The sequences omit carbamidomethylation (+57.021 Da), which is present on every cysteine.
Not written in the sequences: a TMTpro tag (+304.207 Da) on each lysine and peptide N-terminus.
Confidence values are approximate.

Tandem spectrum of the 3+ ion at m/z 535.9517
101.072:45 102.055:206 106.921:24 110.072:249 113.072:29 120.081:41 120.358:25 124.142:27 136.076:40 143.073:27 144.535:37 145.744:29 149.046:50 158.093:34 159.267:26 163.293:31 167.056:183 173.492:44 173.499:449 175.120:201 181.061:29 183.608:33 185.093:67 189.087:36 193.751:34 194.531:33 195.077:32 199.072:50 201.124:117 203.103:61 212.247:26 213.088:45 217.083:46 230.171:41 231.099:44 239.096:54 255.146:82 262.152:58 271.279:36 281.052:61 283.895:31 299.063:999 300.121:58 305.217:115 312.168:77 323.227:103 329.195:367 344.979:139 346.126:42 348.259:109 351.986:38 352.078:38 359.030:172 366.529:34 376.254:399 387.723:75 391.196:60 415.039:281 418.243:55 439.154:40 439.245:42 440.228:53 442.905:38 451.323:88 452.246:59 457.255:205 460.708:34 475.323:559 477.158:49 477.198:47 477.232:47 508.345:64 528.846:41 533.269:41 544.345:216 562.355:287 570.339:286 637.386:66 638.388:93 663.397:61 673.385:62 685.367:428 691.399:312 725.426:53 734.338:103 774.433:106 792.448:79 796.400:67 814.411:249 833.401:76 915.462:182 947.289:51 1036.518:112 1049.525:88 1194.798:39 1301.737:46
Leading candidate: AVSETEDLQGPR (99%)
Molecular formula: C61[13C]7H113N17[15N]2O25
Theoretical neutral mass: 1604.8331 Da
Precursor mass error: +0.1 ppm
Explained intensity: 50%
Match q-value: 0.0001
Measured neutral mass: 1604.833 Da
Order taken from the database: G10-P11
Explained peaks: y1 = 175.120 | y3 = 329.195 | y4 = 457.255 | y5 = 570.339 | y6 = 685.367 | y7 = 814.411 | y8 = 915.462 | b1 = 376.254 | b2 = 475.323 | b3 = 562.355 | b4 = 691.399 | b5 = 792.448 | b7 = 1036.518 | y1-NH3 = 158.093 | y2-NH3 = 255.146 | y3-NH3 = 312.168 | y4-H2O = 439.245 | y4-NH3 = 440.228 | y7-H2O = 796.400 | b3-H2O = 544.345 | b4-H2O = 673.385 | b5-H2O = 774.433 | a1 = 348.259 | internal SE-CO = 189.087 | internal SE-H2O = 199.072 | internal ET-CO = 203.103 | internal ET-H2O = 213.088 | internal SE = 217.083 | internal ET = 231.099 | internal TED = 346.126 | Q immonium = 101.072 | E immonium = 102.055 | tag ion = 305.217
Further peaks fit a co-eluting peptide: YLGHVEVDESR, charge 3, m/z 536.62; its peaks: y2 = 262.152 | y3 = 391.196 | b3 = 638.388 | y6 = 734.338 | y7 = 833.401

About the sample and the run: Species: Mus musculus. Protein cleavage by trypsin. Fragment spectra were generated by HCD and measured on Orbitrap Fusion.